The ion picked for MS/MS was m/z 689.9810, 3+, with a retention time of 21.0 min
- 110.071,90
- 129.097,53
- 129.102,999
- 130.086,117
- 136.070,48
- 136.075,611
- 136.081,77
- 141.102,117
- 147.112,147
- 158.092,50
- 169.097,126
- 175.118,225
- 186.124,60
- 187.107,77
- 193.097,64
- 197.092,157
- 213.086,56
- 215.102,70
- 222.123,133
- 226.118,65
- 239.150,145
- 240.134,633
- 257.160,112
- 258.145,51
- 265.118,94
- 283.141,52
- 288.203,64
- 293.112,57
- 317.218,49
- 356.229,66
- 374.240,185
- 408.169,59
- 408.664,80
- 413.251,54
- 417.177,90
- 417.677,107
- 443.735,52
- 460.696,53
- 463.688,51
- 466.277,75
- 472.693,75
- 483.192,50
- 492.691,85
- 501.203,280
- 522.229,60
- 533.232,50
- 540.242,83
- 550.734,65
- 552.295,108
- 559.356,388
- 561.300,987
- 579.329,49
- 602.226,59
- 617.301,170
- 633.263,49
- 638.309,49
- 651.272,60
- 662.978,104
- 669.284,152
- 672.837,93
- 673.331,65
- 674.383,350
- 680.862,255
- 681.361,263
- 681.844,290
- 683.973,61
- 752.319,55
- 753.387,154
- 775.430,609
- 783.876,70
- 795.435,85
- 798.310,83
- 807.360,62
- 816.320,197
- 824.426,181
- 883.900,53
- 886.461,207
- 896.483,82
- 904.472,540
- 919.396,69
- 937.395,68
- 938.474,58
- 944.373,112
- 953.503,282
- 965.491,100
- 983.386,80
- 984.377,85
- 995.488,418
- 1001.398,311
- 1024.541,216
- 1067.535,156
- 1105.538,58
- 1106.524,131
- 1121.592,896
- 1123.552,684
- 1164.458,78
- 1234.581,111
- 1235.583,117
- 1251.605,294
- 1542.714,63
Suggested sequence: ATAHTEM(ox)QDYETDGKGGIK
Confidence: fairly high
Mods: oxidation on M7
Molecular formula: C85H134N24O34S
Precursor mass error: -0.2 ppm
Bonds covered: 8 of 18
Source protein: Outer membrane protein beta-barrel domain-containing protein (CTI16_02335, A0AAJ3RIN5)
Position in protein: 142-160
Precursor neutral mass: 2066.921 Da
Annotated peaks:
y1-18	129.102
immonium Y	136.075
y8	775.430
y9	904.472
y6	559.356
y7	674.383
b9	1001.398
b9^2	501.203
y9-18	886.461
y4	374.240
y10	1067.535
y1	147.112
y1-17	130.086
immonium H	110.071
b9-17	984.377
b9-17^2	492.691
b9-18	983.386
b10	1164.458
b9-64	937.395
y4-18	356.229
b3-18	226.118
parent-18^3	683.973
y9-18^2	443.735
y3	317.218
Likely co-fragmented peptide: KQQGNASSQYLR, 2+, precursor 690.35. Ions: y1 175.118, b2 257.160, y2 288.203, y6 753.387, y7 824.426, y8 938.474, y9 995.488, y10 1123.552, y11 1251.605

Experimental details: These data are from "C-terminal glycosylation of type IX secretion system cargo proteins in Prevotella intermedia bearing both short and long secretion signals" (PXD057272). The sample analysed here came from Prevotella intermedia ATCC 25611 = DSM 20706. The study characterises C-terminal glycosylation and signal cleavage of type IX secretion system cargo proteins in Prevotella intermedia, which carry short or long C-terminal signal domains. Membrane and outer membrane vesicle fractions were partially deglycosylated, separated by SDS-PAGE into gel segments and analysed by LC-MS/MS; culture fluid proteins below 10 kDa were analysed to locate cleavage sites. Conditions of this sample: strain: ATCC 25611; medium: brain-heart infusion and tryptic soy broth with hemin, vitamin K and cysteine; time: 24 h growth. The peptides come from proteins digested with trypsin. Note that the instrument was Orbitrap Fusion Lumos.